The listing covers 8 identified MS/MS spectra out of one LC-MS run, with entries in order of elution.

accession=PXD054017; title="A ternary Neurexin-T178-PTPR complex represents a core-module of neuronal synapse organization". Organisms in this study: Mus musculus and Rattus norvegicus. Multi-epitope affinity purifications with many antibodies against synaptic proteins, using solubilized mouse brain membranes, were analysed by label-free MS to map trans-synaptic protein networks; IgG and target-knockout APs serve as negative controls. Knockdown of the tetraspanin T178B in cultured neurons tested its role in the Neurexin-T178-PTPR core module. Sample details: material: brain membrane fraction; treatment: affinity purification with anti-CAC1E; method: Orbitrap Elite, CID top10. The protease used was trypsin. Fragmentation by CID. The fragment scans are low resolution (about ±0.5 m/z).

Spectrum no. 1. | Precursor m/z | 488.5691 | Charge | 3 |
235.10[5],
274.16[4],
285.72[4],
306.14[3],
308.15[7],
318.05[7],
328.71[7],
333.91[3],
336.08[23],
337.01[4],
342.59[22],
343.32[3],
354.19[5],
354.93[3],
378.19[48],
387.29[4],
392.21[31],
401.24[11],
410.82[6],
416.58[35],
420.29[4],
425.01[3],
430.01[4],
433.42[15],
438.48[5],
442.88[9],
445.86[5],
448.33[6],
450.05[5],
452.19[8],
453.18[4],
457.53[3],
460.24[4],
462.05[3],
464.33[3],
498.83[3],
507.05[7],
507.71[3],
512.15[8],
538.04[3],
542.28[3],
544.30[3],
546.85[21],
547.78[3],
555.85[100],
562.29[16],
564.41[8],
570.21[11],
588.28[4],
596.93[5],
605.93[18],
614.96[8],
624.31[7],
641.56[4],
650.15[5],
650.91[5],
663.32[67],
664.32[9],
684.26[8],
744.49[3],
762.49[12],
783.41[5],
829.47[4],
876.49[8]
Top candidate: ESHPHNVTENTAK - very strong, 99%
Modifications: none | Neutral mass: 1462.685 Da | Residues the ladder does not order: E1-H3, P4-H5, N10-K13
Explained peaks: y10^2 (555.85) | y6 (663.32) | b11^3 or y11^3 (416.58) | b7-H2O^2 (392.21) | b3-H2O (336.08) | b6-H2O^2 (342.59) | y10-H2O^2 (546.85) | y5 (562.29) | y4 (433.42) | y7 (762.49) | b5-H2O (570.21) | b7^2 (401.24) | y6 isotope (664.32) | b8-H2O^2 (442.88) | b6-H2O (684.26) | b11-H2O^2 (614.96) | y8 (876.49) | b3 (354.19) | b5 (588.28)

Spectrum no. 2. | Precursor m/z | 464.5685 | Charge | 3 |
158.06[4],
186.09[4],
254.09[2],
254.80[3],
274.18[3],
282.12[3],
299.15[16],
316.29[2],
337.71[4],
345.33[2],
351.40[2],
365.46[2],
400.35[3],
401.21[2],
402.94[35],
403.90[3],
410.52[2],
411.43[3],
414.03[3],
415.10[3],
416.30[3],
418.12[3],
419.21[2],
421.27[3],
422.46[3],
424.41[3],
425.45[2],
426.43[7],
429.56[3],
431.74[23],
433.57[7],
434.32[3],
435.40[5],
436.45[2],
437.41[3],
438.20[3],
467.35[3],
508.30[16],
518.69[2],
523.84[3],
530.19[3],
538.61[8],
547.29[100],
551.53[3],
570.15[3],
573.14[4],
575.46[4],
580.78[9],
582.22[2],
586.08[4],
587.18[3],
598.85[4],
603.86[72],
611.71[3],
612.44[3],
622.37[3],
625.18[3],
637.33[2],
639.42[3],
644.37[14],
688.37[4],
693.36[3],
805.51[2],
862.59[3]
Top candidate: NAIC[+57.0215]AGPAEPHVR - very strong, 99%
Modifications: carbamidomethylation on C4 | Neutral mass: 1390.684 Da | Residues the ladder does not order: N1-A2, C4-A5, P7-A8, P10-H11, V12-R13
Explained peaks: y10^2 (547.29) | y11^2 (603.86) | y11^3 or y7^2 (402.94) | y8^2 (431.74) | b3 (299.15) | y4 (508.30) | b2 (186.09) | y8 (862.59) | b5 (530.19) | y2 (274.18) | y7 (805.51) | y5 (637.33)

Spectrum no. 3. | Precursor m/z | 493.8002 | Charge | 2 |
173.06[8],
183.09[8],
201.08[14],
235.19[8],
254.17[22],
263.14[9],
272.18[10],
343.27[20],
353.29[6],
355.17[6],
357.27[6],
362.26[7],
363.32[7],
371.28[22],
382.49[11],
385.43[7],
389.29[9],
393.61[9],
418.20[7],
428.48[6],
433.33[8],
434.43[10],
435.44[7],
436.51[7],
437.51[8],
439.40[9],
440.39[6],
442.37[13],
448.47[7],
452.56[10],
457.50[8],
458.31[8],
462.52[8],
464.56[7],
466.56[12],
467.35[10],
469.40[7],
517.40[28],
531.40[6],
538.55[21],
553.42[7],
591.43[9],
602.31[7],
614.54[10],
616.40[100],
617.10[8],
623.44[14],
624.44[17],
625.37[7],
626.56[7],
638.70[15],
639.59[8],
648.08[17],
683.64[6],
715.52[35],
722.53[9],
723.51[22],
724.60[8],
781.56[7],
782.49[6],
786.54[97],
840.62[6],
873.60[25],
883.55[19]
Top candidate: LSAVVQELK - very strong, 99%
Modifications: none | Neutral mass: 985.586 Da | Residues the ladder does not order: E7-L8
Explained peaks: y5 (616.40) | y7 (786.54) | y6 (715.52) | y4 (517.40) | y8 (873.60) | b3-H2O (254.17) | b4 (371.28) | a4 (343.27) | b2 (201.08) | a5 (442.37) | b3 (272.18) | y3 (389.29) | b2-H2O (183.09) | b8 (840.62) | b4-H2O (353.29)

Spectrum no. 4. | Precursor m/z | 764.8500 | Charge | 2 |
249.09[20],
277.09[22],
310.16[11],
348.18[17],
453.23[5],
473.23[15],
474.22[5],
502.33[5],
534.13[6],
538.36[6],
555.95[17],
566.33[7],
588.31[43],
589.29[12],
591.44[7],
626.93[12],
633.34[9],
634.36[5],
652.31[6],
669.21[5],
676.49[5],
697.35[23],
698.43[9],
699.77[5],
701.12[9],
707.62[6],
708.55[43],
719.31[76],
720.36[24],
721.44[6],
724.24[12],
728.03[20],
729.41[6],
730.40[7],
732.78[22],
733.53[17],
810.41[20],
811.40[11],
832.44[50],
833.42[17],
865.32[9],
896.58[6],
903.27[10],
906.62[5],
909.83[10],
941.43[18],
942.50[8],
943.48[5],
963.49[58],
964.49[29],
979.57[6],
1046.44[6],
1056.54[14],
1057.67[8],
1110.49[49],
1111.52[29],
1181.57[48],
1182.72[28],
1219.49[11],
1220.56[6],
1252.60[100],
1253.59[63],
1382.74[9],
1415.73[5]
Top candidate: IYAAM[+15.9949]MIMDYYK - strong, 95%
Modifications: oxidation on M5 | Neutral mass: 1527.685 Da | Residues the ladder does not order: none
Explained peaks: y10 (1252.60) | y5 (719.31) | y10 isotope (1253.59) | y7 (963.49) | y6 (832.44) | y8 (1110.49) | y9 (1181.57) | y4 (588.31) | y11^2 (708.55) | y8 isotope (1111.52) | y7 isotope (964.49) | y9 isotope (1182.72) | y5 isotope (720.36) | b6 (697.35) | b2 (277.09) | a2 (249.09) | b7 (810.41) | b8 (941.43) | b3 (348.18) | y8^2 (555.95) | y6 isotope (833.42) | y3 (473.23) | b9 (1056.54) | y10^2 (626.93) | y4 isotope (589.29) | b10 (1219.49) | y2 (310.16) | b7 isotope (811.40) | b6 isotope (698.43) | b11 (1382.74) | b9 isotope (1057.67) | b8 isotope (942.50) | y9^2 (591.44) | b5 (566.33) | b10 isotope (1220.56) | a5 (538.36) | y11 (1415.73) | y3 isotope (474.22)

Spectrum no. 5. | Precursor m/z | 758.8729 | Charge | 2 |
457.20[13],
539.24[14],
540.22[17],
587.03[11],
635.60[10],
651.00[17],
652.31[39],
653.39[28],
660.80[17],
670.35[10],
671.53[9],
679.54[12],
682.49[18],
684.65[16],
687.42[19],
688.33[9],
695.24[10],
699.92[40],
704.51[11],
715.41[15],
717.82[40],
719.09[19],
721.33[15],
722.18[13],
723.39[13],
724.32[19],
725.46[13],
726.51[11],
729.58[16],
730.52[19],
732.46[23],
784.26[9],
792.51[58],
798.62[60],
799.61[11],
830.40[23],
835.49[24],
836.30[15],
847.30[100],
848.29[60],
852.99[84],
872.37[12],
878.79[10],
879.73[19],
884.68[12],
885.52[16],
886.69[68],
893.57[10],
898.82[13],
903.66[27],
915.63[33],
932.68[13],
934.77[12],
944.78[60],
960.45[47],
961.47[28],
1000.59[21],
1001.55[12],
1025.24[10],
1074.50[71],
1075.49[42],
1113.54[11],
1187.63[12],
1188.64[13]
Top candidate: ESLLNIC[+57.0215]TEFYK - very strong, 99%
Modifications: carbamidomethylation on C7 | Neutral mass: 1515.731 Da | Residues the ladder does not order: E1-S2, T8-E9, F10-K12
Explained peaks: y6 (847.30) | y8 (1074.50) | y6 isotope (848.29) | y7 (960.45) | y8 isotope (1075.49) | y7 isotope (961.47) | b7 (830.40) | y5 (687.42) | y10^2 (651.00) | b5-NH3 (540.22) | b5-H2O (539.24) | y3 (457.20) | y9 (1187.63) | b6 (670.35) | y5 isotope (688.33)

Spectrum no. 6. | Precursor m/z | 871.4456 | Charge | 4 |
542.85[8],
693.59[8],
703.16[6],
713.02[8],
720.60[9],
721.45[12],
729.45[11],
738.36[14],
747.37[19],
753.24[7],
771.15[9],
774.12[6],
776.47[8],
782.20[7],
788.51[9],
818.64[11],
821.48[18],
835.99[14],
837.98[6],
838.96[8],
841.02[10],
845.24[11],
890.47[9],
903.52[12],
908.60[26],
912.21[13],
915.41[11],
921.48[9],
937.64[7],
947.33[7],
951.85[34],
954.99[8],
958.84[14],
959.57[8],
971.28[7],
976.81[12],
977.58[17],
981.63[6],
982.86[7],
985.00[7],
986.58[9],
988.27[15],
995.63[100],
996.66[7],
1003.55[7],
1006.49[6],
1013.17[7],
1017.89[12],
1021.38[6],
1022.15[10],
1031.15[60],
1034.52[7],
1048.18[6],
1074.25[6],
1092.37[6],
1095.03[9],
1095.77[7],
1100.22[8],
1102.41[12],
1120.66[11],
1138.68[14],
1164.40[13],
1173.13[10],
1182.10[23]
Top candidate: AATSTSSSQLSVSSQASSSSTQLQLHSLLSSISSK - strong, 90%
Modifications: none | Neutral mass: 3481.753 Da | Residues the ladder does not order: A1-Q9, L10-V12, S19-T21, Q22-L28, L29-K35
Explained peaks: y19^2 (995.63) | y20^2 (1031.15) | y18^2 (951.85) | y17^2 (908.60) | y23^2 (1182.10) | b9 (821.48) | y22^2 (1138.68) | y7 (721.45) | y9-H2O (903.52) | b12 (1120.66) | y14^2 (771.15) | y21^2 (1095.03) | y9 or b20^2 (921.48) | b11-H2O (1003.55)

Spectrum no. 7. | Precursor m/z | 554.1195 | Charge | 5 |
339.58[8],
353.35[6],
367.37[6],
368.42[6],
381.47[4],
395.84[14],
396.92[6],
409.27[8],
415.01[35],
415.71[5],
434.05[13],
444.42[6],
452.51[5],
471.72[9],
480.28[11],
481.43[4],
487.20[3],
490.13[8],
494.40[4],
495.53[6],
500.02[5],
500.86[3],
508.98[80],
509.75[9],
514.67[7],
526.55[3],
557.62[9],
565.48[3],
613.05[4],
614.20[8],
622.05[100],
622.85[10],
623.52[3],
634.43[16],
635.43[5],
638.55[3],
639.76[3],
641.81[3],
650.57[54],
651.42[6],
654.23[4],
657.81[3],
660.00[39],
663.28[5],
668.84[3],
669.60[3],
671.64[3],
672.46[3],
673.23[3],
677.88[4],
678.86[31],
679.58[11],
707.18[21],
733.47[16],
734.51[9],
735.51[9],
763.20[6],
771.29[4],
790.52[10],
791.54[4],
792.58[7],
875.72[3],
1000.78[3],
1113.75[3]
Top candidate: LPPTAPGVGPLLLQLGPEPPTPHPGVSK - strong, 90%
Modifications: none | Neutral mass: 2765.561 Da | Residues the ladder does not order: L1-T4, P6-G7, P10-L12, L13-Q14, P17-E18, P19-K28
Explained peaks: y12^2 (622.05) | y10^2 (508.98) | y13^2 (650.57) | y19^3 (660.00) | y20^3 (678.86) | y14^2 (707.18) | b8 (733.47) | b7 (634.43) | b9^2 (395.84) | b5 (480.28) | b9 (790.52) | b12^2 (557.62) | y14^3 (471.72) | b4 (409.27) | b7 isotope (635.43) | b5 isotope (481.43) | b9 isotope (791.54) | b12 (1113.75)

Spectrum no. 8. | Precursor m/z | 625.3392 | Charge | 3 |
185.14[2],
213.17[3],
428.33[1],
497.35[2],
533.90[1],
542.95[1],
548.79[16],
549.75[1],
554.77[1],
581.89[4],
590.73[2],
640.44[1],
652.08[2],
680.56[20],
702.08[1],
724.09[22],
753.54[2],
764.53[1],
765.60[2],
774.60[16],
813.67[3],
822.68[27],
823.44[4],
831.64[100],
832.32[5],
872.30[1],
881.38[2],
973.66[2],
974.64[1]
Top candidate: LVNTSGFNMSFLKLFR - strong, 90%
Modifications: none | Neutral mass: 1872.996 Da | Residues the ladder does not order: F7-R16
Explained peaks: y14^2 (831.64) | y14-H2O^2 (822.68) | y12^2 (724.09) | y11^2 (680.56) | y13^2 (774.60) | y14-H2O^3 (548.79) | b2 (213.17) | y10^2 (652.08) | y15^2 (881.38)